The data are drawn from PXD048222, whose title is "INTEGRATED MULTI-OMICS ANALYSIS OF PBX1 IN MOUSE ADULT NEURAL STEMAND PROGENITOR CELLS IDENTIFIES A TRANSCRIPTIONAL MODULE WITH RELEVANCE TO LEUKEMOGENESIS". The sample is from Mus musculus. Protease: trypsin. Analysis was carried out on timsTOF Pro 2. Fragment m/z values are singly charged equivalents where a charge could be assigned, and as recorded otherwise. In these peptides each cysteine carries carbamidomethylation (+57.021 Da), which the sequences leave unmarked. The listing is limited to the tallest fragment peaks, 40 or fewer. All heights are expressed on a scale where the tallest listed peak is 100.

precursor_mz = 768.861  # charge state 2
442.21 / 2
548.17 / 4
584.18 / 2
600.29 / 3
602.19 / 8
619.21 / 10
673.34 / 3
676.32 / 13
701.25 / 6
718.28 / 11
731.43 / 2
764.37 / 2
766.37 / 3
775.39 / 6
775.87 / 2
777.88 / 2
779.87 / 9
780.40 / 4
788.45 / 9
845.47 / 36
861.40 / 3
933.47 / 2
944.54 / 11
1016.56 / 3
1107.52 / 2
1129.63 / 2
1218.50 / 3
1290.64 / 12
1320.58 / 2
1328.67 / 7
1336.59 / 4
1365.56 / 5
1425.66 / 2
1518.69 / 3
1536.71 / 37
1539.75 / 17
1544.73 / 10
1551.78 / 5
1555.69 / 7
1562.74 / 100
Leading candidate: LSNDSSSAVGDLESR
Match confidence: good, 90%
Modified residues: none
Elemental formula: C60H101N19O28
Calculated monoisotopic mass: 1535.7063 Da
Intensity explained: 18%
Cleavages seen: 5 of 14
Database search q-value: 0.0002
Measured neutral mass: 1535.707 Da
Residues whose order the peaks leave open: L1-S2, N3-D4, S7-A8, G10-R15
Interpreted peaks: [(676.32, "y6"), (775.39, "y7"), (933.47, "y9"), (1107.52, "y11"), (1336.59, "y13"), (861.40, "b9"), (1536.71, "precursor")]